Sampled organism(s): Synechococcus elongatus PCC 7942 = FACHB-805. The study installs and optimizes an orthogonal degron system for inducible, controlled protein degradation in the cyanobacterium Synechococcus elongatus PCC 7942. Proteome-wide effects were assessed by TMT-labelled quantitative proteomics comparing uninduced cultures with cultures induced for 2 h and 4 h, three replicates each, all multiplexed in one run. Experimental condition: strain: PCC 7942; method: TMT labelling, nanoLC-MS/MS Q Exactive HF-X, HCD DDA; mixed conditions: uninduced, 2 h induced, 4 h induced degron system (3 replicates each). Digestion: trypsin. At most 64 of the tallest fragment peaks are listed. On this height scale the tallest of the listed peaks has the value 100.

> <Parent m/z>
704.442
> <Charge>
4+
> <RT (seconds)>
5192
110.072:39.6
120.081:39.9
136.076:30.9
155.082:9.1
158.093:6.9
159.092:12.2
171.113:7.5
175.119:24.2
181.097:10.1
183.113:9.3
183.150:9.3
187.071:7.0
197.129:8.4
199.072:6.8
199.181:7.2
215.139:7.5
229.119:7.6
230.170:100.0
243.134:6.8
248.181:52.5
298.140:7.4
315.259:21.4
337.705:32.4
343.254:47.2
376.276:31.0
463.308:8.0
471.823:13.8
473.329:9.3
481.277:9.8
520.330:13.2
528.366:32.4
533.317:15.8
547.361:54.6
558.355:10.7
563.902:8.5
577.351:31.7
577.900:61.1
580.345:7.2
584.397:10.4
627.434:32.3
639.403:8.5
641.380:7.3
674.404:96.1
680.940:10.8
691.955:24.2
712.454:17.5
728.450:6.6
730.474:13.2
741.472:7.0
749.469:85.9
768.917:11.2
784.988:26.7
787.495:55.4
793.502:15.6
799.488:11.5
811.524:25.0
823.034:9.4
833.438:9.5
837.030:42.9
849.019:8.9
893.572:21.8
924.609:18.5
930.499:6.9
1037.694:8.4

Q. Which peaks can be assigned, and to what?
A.
y1 +K(tmt) 376.28
y2 +S 463.31
y3 +G 520.33
y4 +G 577.35
y5 +P 674.40
y5(2+) 337.71
y6 +I 787.50
b1 +(tmt)-I 343.25
b4 +PAQ 639.40
b6(2+) +PK(tmt) 547.36
b9(2+) +PGL 680.94
b10(2+) +V 730.47
b12(2+) +NV 837.03
b13(2+) +L 893.57
a1 315.26
PGLVN internal 481.28
PGLVNV internal 580.35
cleaved tag 230.17

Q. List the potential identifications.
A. (tmt)-IPAQPK(tmt)PGLVNVLIEIPGGSK(tmt)
Reliability: very high

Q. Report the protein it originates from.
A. Inorganic pyrophosphatase (ppa, Q31NF6), residues 6 to 26.

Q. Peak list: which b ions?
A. b1, b4, b6, b9, b10, b12 and b13.